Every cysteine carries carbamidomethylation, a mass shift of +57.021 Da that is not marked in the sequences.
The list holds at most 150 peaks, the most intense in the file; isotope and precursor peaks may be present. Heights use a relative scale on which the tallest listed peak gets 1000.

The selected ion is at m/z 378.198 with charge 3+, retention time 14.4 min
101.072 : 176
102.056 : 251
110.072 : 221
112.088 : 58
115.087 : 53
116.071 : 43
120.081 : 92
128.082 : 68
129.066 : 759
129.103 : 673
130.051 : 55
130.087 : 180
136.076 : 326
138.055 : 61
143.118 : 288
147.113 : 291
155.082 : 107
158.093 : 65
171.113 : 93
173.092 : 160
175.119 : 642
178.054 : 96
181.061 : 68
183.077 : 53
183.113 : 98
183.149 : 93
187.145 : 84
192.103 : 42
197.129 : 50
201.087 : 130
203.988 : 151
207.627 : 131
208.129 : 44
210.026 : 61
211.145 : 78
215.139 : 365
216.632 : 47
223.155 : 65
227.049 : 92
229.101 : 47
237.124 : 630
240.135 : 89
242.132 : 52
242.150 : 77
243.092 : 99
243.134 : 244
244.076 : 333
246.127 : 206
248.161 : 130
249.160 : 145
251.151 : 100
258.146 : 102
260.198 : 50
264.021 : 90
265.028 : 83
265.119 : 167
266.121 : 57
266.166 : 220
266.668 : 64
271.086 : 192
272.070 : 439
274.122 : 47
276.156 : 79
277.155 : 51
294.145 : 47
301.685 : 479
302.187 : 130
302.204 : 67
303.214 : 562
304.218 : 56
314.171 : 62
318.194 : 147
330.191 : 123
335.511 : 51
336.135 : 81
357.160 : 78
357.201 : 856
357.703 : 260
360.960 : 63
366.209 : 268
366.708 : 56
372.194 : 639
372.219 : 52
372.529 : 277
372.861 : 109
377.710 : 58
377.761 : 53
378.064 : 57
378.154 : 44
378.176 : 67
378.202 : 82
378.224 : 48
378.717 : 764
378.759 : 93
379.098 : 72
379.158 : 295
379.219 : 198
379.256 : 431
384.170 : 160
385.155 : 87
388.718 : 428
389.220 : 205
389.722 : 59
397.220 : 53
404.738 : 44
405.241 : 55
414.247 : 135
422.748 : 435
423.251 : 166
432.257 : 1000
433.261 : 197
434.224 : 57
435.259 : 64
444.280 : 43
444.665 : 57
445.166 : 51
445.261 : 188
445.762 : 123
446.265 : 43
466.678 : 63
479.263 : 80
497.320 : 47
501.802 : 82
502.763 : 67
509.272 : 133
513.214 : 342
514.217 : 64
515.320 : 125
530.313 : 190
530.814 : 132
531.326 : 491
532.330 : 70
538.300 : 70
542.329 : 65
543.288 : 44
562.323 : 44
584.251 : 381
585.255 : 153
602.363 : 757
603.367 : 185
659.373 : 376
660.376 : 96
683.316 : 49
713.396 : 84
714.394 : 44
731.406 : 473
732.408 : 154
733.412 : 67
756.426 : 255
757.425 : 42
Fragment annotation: 175.119 is y1, 303.214 is y2, 432.257 is y3, 216.632 is y3^2+, 531.326 is y4, 266.166 is y4^2+, 602.363 is y5, 301.685 is y5^2+, 731.406 is y6, 366.209 is y6^2+, 422.748 is y7^2+, 502.763 is y8^2+, 335.511 is y8^3+, 158.093 is y1-17, 414.247 is y3-18, 207.627 is y3-18^2+, 713.396 is y6-18, 357.201 is y6-18^2+, 271.086 is b2-18, 272.070 is b2-17, 384.170 is b3-18, 385.155 is b3-17, 513.214 is b4-18, 584.251 is b5-18, 683.316 is b6-18, 101.072 is a1, 372.194 is precursor-18^3+, 143.118 is int. AV-28, 171.113 is int. AV, 173.092 is int. EA-28, 183.077 is int. EA-18, 201.087 is int. EA, 215.139 is int. IE-28, 240.135 is int. EK-18, 243.134 is int. IE, 246.127 is int. CI-28, 258.146 is int. EK, 274.122 is int. CI, 314.171 is int. IEA, 102.056 is imm(E), 112.088 is imm(R-17), 208.129 is y3-18^2+ isotope, 266.668 is y4^2+ isotope, 302.187 is y5^2+ isotope, 304.218 is y2 isotope, 357.703 is y6-18^2+ isotope, 366.708 is y6^2+ isotope, 372.529 is precursor-18^3+ isotope, 372.861 is precursor-18^3+ 2nd isotope, 423.251 is y7^2+ isotope, 433.261 is y3 isotope, 514.217 is b4-18 isotope, 532.330 is y4 isotope, 585.255 is b5-18 isotope, 603.367 is y5 isotope, 714.394 is y6-18 isotope, 732.408 is y6 isotope, 733.412 is y6 2nd isotope
Putative peptide: QCIEAVEKR [near certain, 99%]
Mods: only the fixed ones | Elemental formula: C46H81N15O16S | Calculated monoisotopic mass: 1131.5706 Da | Intensity explained: 52% | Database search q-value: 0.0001 | Protein match: Rho GTPase-activating protein 15 (ARHGAP15, Q53QZ3) | Observed mass: 1131.572 Da
Probable second peptide in the scan: TYIPPKGETK (3+, m/z 378.55): 147.113 is y1, 248.161 is y2, 265.119 is b2, 378.202 is b3, 434.224 is y4, 562.323 is y5, 659.373 is y6, 756.426 is y7, 757.425 is b7

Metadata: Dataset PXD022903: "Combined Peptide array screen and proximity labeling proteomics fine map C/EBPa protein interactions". This sample is of Homo sapiens origin. Sample conditions: strain: NB4; material: cells; genotype: BirA* ligase only (control); extract: neutravidin pulldown of biotinylated proteins; method: BioID, label-free DDA, Q Exactive HF-X. Enzyme used for proteolysis: trypsin. How were the ions fragmented? By HCD.